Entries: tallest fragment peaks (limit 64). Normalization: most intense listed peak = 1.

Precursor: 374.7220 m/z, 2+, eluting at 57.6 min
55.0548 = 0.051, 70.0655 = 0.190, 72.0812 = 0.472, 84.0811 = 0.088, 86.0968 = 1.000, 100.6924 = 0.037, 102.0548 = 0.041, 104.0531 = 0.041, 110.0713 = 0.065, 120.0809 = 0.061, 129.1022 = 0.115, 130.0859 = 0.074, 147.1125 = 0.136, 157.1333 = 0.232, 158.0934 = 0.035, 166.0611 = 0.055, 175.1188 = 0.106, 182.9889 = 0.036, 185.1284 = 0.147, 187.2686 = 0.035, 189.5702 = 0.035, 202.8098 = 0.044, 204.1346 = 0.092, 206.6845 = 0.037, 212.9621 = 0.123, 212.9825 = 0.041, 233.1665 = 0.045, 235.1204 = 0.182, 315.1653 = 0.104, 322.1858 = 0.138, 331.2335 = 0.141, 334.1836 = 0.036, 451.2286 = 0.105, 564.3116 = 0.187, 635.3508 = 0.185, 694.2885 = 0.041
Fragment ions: imm V (72.0812) | imm K-NH3 (84.0811) | imm L/I (86.0968) | imm F (120.0809) | y1-H2O+ (129.1022) | y1-NH3+ (130.0859) | y1+ (147.1125) | a2+ (157.1333) | b2+ (185.1284) | y2+ (204.1346) | y5+ (564.3116) | y6+ (635.3508)
First choice: LAVFNGK
Certainty: strong, 85%
Other contenders: IAVFNGK [very weak, 10%]
Leucine and isoleucine cannot be told apart here.
Elemental formula: C35H57N9O9
Error: +2.0 ppm
Backbone bonds with an ion: 4 of 6
Neutral mass: 747.429 Da

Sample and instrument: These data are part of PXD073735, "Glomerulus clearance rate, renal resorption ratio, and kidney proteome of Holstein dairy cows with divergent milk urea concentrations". Taxonomy: Bos taurus. The proteins underwent trypsin digestion. The mass spectrometer was Q Exactive HF.